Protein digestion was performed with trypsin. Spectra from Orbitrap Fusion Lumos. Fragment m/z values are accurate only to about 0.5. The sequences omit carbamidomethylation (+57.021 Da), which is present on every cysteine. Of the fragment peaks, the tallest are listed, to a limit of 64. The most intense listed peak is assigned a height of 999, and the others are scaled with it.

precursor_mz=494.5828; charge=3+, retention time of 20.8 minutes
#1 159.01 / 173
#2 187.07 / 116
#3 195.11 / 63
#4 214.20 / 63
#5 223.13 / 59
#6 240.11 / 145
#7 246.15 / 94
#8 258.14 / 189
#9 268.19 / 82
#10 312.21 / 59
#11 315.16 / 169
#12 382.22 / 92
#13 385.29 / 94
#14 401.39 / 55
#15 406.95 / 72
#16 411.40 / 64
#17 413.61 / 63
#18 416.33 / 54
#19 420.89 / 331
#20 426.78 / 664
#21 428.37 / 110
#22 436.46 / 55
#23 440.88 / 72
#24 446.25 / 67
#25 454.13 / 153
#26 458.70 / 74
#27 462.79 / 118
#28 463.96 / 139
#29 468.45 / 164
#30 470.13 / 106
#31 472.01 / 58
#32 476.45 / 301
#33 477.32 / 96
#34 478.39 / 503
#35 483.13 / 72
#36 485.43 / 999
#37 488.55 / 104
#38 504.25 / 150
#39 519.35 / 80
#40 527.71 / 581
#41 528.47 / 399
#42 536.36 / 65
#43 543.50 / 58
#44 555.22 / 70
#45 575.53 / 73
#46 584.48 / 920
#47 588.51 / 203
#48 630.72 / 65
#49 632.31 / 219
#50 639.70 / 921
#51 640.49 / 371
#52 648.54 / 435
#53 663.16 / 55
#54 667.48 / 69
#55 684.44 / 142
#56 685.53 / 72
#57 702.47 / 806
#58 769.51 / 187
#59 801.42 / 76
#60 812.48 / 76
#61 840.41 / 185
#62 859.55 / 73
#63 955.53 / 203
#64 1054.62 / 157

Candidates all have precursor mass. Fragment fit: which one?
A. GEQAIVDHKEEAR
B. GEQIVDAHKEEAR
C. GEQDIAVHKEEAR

Answer: B
Matched b and y ions by option: 9 for A, 16 for B and 11 for C.

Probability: 99%
Annotation: 159.01 a2 | 187.07 b2 | 246.15 y2 | 315.16 b3 | 385.29 y6++ | 420.89 y7++ | 428.37 b4 | 478.39 y8++ | 504.25 y4 | 527.71 y9++ | 575.53 y10-H2O++ | 584.48 y10++ | 632.31 y5 | 648.54 y11++ | 769.51 y6 | 840.41 y7 | 955.53 y8 | 1054.62 y9